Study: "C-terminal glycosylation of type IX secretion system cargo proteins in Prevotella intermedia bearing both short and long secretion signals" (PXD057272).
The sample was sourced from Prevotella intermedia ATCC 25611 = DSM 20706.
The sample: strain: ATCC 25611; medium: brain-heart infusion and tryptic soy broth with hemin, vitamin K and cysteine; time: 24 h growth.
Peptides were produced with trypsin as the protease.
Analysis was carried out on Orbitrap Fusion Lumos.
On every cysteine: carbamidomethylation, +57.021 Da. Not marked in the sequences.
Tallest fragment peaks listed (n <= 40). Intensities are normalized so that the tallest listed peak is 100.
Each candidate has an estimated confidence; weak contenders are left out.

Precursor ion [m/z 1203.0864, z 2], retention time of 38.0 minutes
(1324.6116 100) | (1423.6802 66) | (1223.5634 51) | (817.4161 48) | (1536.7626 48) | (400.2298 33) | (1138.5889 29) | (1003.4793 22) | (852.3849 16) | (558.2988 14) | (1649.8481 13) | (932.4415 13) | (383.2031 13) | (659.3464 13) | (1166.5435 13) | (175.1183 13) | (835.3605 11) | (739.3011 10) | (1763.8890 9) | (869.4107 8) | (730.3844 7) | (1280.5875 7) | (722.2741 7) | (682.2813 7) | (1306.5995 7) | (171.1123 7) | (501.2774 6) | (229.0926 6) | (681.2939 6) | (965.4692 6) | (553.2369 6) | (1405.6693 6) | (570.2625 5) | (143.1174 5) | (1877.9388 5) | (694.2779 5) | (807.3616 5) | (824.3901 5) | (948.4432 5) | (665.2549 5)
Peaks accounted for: 175.1183 (y1), 400.2298 (y3), 501.2774 (y4), 558.2988 (y5), 659.3464 (y6), 730.3844 (y7), 817.4161 (y8), 932.4415 (y9), 1003.4793 (y10), 1166.5435 (y11), 1223.5634 (y12), 1324.6116 (y13), 1423.6802 (y14), 1536.7626 (y15), 1649.8481 (y16), 1763.8890 (y17), 1877.9388 (y18), 171.1123 (b2), 869.4107 (b8), 383.2031 (y3-17), 1306.5995 (y13-18), 1405.6693 (y14-18), 739.3011 (b7-17), 852.3849 (b8-17), 965.4692 (b9-17), 143.1174 (a2), 229.0926 (internal NN)
Putative peptide: AVENNNNLLVTGYADSATGTPQR
Chance of being right: 99%
Modified residues: none; Chemical formula: C100H161N31O38; Theoretical neutral mass: 2404.1619 Da; Bonds covered: 18 of 22; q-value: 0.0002; Species: Prevotella intermedia; Measured neutral mass: 2404.158 Da; Order not fixed by the main ion series: A1-V2, E3-N5, P21-Q22